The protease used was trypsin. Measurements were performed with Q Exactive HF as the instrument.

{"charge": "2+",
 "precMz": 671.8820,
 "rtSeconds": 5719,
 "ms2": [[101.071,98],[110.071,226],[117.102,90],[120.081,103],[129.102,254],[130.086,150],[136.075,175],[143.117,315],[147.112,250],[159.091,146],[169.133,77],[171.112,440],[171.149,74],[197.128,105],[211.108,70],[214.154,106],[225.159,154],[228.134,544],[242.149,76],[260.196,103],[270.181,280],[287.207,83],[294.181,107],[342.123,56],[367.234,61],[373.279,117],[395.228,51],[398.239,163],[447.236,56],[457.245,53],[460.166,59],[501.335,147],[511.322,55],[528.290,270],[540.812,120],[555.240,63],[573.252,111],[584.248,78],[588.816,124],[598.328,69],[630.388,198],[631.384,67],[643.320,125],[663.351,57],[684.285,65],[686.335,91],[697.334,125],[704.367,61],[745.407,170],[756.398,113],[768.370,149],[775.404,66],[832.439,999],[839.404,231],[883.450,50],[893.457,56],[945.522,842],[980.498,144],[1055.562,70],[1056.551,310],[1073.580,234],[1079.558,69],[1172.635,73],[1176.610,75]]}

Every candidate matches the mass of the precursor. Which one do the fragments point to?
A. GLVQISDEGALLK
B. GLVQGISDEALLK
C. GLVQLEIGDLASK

(A)
Counting the matched b and y ions gives 12 for A, 9 for B and 9 for C.

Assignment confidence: very high
Fragment matches: 101.071 (Imm-Q), 129.102 (y1-H2O), 130.086 (y1-NH3), 143.117 (a2), 147.112 (y1), 171.112 (b2), 214.154 (internal QI-CO), 228.134 (internal VQ), 242.149 (internal QI), 260.196 (y2), 270.181 (b3), 373.279 (y3), 398.239 (b4), 501.335 (y5), 511.322 (b5), 528.290 (y10-H2O^2+), 745.407 (y7), 832.439 (y8), 945.522 (y9), 1055.562 (y10-H2O), 1056.551 (y10-NH3), 1073.580 (y10)
Probably mixed in: M(+15.99)GHIELAAPVSHIWYFK [z=3] - 294.181 (y2), 342.123 (b3), 457.245 (y3), 584.248 (b5), 643.320 (y4), 697.334 (b6), 768.370 (b7), 839.404 (b8), 980.498 (y7), 1079.558 (y8), 1176.610 (y9)